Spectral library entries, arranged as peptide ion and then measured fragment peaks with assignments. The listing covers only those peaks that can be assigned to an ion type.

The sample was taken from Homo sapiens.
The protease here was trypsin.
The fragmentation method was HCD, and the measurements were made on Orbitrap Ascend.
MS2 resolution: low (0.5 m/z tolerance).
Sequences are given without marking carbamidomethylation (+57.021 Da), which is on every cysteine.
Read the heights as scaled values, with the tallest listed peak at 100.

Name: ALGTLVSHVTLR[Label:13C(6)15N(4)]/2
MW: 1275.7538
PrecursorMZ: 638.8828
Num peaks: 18
157.1 28 a2
185.1 65 y1 or b2
242.1 22 b3
298.2 21 y2
382.2 35 y3-17
399.2 20 y3
438.3 20 b5-18
467.8 31 y8^2
498.3 66 y4
518.3 26 y9^2
603.3 53 y11^2
630.0 20 p-18^2
635.4 26 y5
722.4 100 y6
821.6 67 y7
878.5 34 b9
934.7 32 y8
1092.6 52 y10
Chance of being right: 0.99